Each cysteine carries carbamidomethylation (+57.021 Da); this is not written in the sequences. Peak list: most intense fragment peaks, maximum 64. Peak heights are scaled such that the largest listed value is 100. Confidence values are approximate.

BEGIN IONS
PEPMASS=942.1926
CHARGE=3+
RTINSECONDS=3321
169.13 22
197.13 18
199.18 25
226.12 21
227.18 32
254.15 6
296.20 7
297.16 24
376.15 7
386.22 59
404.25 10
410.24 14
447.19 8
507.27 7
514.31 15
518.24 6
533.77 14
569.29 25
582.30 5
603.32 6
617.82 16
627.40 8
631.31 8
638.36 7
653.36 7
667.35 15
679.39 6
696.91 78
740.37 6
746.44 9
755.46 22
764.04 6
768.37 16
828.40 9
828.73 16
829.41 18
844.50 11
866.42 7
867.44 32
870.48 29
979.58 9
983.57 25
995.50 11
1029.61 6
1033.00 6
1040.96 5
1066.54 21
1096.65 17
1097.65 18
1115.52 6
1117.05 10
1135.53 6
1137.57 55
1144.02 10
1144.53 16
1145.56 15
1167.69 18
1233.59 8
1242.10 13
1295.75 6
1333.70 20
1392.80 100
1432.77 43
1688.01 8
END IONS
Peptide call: APYDAIHVGAAAPVVPQALIDQLKPGGR (0.99)
Chemical formula: C128H206N36O36
Error: +5.8 ppm
Protein match: Protein-L-isoaspartate(D-aspartate) O-methyltransferase (PCMT1, P22061)
Location: 151-178
Organism: Homo sapiens
Observed mass: 2823.556 Da
Stretches of unproven order: A1-D4, A5-I6, G9-A10, P25-R28
Matched peaks:
386.22 y(4)
514.31 y(5)
627.40 y(6)
755.46 y(7)
870.48 y(8)
983.57 y(9)
1096.65 y(10)
1167.69 y(11)
1295.75 y(12)
1392.80 y(13)
696.91 y(13)²⁺
746.44 y(14)²⁺
1688.01 y(16)
844.50 y(16)²⁺
979.58 y(20)²⁺
447.19 b(4)
631.31 b(6)
768.37 b(7)
867.44 b(8)
995.50 b(10)
1066.54 b(11)
533.77 b(11)²⁺
1137.57 b(12)
569.29 b(12)²⁺
617.82 b(13)²⁺
1333.70 b(14)
667.35 b(14)²⁺
1432.77 b(15)
603.32 a(6)
740.37 a(7)
169.13 internal PV-CO
197.13 internal PV
199.18 internal LI-CO
226.12 internal PQ
227.18 internal LI
296.20 internal PVV
297.16 internal PQA
376.15 internal PYD
410.24 internal PQAL
638.36 internal PQALID
1097.65 y(10)+i

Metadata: Sample species: Homo sapiens. The peptide ions were fragmented by HCD.